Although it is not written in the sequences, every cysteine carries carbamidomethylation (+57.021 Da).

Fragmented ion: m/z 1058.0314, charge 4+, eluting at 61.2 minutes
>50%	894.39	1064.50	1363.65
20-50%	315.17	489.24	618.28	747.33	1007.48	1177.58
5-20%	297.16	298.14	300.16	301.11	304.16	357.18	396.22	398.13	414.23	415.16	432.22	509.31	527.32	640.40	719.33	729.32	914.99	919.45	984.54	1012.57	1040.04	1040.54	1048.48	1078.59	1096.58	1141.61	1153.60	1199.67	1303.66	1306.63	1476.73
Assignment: GSVAVLIKDEEGKEM[+15.9949]ILSYLNQGDFIGELGLFEEGQER
P(correct): 99%
Molecular formula: C186H294N46O64S
Calculated monoisotopic mass: 4228.0886 Da
Precursor error: +1.9 ppm
Source protein: Cyclic AMP receptor protein (crp, B6EML7)
Protein's organism: Aliivibrio salmonicida
Observed mass: 4228.096 Da
Residues whose order the peaks leave open: G1-A4, K8-E10, G12-L17, S18-Y19, Q22-D24, E37-R38
What each peak is:
304.16  y2
432.22  y3
489.24  y4
618.28  y5
747.33  y6
894.39  y7
1007.48  y8
1064.50  y9
1177.58  y10
1306.63  y11
1363.65  y12
1476.73  y13
315.17  b4
414.23  b5
527.32  b6
640.40  b7
1012.57  b10
1141.61  b11
914.99  b17²⁺
1040.04  b19²⁺
1096.58  b20²⁺
1153.60  b21²⁺
1303.66  b24²⁺
729.32  y6-H2O
297.16  b4-H2O
396.22  b5-H2O
509.31  b6-H2O
300.16  internal IGE
301.11  internal QGD
357.18  internal GELG
415.16  internal NQGD
1040.54  b19²⁺ M+1

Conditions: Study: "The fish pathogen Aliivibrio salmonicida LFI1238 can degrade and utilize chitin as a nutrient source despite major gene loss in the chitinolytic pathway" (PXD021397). Material from Aliivibrio salmonicida LFI1238 was analysed. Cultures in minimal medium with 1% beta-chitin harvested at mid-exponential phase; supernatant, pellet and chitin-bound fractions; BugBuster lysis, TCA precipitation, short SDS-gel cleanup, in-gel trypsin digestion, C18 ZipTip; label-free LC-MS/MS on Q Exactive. Sample conditions: strain: LFI1238; medium: minimal medium with 1% beta-chitin as sole carbon source; time: mid-exponential phase. Proteins were cut into peptides with trypsin. Instrument: Q Exactive, HCD.